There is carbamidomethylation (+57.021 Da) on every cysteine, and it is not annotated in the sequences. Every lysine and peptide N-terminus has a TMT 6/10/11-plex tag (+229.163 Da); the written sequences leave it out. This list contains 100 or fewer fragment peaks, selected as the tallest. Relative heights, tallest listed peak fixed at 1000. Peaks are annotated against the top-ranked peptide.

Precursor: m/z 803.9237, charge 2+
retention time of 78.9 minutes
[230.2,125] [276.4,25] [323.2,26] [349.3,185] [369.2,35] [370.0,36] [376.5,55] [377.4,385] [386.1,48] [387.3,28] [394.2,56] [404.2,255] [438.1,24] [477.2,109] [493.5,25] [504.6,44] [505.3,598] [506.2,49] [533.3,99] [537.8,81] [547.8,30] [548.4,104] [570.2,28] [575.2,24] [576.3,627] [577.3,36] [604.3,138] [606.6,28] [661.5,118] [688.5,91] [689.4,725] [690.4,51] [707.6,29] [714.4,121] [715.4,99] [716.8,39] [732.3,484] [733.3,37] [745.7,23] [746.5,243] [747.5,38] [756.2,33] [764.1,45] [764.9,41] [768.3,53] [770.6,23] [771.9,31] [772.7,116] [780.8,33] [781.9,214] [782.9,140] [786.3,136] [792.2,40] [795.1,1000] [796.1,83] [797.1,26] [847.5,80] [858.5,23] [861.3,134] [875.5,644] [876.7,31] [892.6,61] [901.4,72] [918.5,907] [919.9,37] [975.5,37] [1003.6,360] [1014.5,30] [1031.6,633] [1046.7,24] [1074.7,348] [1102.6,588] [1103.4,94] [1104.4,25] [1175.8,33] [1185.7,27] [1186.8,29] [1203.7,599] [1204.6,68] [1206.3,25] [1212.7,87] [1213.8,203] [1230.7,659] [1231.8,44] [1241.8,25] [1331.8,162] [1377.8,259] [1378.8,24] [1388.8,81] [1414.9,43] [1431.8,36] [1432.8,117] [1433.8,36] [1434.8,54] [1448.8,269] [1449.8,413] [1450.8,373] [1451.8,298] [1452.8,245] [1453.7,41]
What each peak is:
y2+: 276.4
y3+: 404.2
y4+: 533.3
y5+: 604.3
y6+: 732.3
y7+: 861.3
y8+: 918.5
y9+: 1031.6
y10+: 1102.6
y11+: 1230.7
b1+: 377.4
b2+: 505.3
b3+: 576.3
b4+: 689.4
b5+: 746.5
b6+: 875.5
b7+: 1003.6
b8+: 1074.7
b9+: 1203.7
b10+: 1331.8
b11+: 1432.8
y6-H2O+: 714.4
y8-NH3+: 901.4
y9-NH3+: 1014.5
y11-H2O+: 1212.7
b6-NH3+: 858.5
b9-H2O+: 1185.7
b9-NH3+: 1186.8
b11-H2O+: 1414.9
a1+: 349.3
a2+: 477.2
a3+: 548.4
a4+: 661.5
a6+: 847.5
a8+: 1046.7
p-H2O++: 795.1
b2+ M+1: 506.2
b3+ M+1: 577.3
b4+ M+1: 690.4
y6+ M+1: 733.3
b5+ M+1: 747.5
y10+ M+1: 1103.4
b9+ M+1: 1204.6
y11+ M+1: 1231.8
b11+ M+1: 1433.8
Peptide candidates:
- FQALGEQAEQTR [0.99]
Mods: only the fixed ones
Formula: C66[13C]4H112N19[15N]O23
Monoisotopic mass: 1605.8314 Da
Matched intensity: 71%
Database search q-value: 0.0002
From protein: Adaptor protein complex 1/2 (AP-1/2) (PAPYR_2423, A0ABQ8UQC8)
Species: Paratrimastix pyriformis
Order taken from the database: none

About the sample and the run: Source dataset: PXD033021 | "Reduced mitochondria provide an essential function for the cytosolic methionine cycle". The sample was sourced from Paratrimastix pyriformis. Conditions of this sample: material: cells; tmt channels: differential centrifugation subcellular fractions (LOPIT). Protein cleavage by trypsin. Run on Orbitrap Fusion, fragmented with CID. The fragment scans are low resolution (about ±0.5 m/z).